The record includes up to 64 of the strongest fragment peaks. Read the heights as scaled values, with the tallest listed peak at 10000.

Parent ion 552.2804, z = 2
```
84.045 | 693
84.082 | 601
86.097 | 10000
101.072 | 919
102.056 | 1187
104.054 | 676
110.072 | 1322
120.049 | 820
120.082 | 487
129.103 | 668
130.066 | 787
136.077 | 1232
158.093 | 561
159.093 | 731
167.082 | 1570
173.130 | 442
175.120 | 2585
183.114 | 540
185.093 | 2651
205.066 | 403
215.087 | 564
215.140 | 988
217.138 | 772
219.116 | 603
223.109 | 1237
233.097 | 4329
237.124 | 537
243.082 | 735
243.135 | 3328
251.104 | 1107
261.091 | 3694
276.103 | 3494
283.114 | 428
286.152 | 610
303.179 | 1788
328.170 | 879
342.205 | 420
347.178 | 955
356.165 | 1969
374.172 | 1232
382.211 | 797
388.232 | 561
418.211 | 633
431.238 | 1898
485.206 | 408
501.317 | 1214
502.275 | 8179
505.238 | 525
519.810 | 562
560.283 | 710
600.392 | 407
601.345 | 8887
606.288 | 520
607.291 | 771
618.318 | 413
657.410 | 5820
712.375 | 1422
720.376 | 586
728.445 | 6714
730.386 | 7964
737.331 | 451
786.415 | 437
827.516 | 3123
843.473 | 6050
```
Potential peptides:
1) EMLEVAQQR (0.99)
PTMs: none | Precursor mass error: +1.9 ppm | Explained intensity: 60% | Bond coverage: 7 of 8 | Observed mass: 1102.546 Da
Matched peaks: 86.097 is imm(L/I); 601.345 is y5; 502.275 is y4; 730.386 is y6; 843.473 is y7; 233.097 is a2; 261.091 is b2; 243.135 is int. LE; 175.120 is y1; 356.165 is b3-H2O; 431.238 is y3; 303.179 is y2; 712.375 is y6-H2O; 374.172 is b3; 102.056 is a1; 215.140 is int. LE-CO; 101.072 is imm(Q); 243.082 is b2-H2O; 84.045 is imm(E-H2O); 104.054 is imm(M); 286.152 is y2-NH3; 158.093 is y1-NH3; 342.205 is int. LEV; 485.206 is b4-H2O

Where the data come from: The sample was taken from Enterobacter cloacae. The sample: strain: ATCC 23355; material: cell lysate; extract: streptavidin enrichment of click-labelled proteins. Digestion of the proteins employed trypsin. The experiment used Q Exactive Plus as its mass spectrometer. Fragments with a clear isotope pattern were recalculated as singly charged ions.